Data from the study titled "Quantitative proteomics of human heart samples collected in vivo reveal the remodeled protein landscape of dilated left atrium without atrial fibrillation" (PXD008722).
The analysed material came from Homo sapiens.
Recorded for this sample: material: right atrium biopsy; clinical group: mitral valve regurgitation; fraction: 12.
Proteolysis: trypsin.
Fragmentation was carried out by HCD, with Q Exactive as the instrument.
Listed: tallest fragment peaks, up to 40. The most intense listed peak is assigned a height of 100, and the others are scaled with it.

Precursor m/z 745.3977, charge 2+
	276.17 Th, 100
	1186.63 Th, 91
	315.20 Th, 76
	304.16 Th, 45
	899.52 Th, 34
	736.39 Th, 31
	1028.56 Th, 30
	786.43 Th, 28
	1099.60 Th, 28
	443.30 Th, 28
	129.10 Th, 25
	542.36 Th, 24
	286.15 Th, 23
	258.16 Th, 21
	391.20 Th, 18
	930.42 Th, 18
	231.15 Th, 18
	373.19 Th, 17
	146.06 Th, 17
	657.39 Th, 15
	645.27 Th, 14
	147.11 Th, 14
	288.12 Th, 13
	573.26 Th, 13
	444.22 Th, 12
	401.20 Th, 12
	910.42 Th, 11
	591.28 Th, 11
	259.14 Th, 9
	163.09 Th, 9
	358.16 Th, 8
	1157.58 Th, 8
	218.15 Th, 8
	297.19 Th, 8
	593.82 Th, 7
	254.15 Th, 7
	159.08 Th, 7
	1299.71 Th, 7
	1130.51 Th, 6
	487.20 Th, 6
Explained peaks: 276.17 = a(2), 1186.63 = y(11), 315.20 = y(3), 304.16 = b(2), 899.52 = y(8), 736.39 = p-H2O++, 1028.56 = y(9), 786.43 = y(7), 1099.60 = y(10), 443.30 = y(4), 129.10 = y(1)-H2O, 542.36 = y(5), 286.15 = b(2)-H2O, 391.20 = b(3), 930.42 = b(8)-H2O, 373.19 = b(3)-H2O, 657.39 = y(6), 147.11 = y(1), 288.12 = internal SAE, 573.26 = b(5)-H2O, 444.22 = b(4)-H2O, 401.20 = internal LSAE, 591.28 = b(5), 163.09 = a(1), 358.16 = internal IED, 1157.58 = b(10)-H2O, 218.15 = y(2), 297.19 = y(3)-H2O, 593.82 = y(11)++, 159.08 = internal SA, 1299.71 = y(12), 487.20 = internal EIED
Leading candidate: W(kyn)LSAEIEDVKPAK (confidence 90%)
Modifications: oxidation to kynurenine on W1
Monoisotopic mass: 1488.7824 Da
Precursor mass error: -1.0 ppm
Bond coverage: 12 of 12
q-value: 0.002
Source protein: NADH dehydrogenase [ubiquinone] 1 alpha subcomplex subunit 9, mitochondrial (NDUFA9, Q16795)
Location: 361-373
Taxon: Homo sapiens
Neutral mass: 1488.781 Da
Stretches of unproven order: none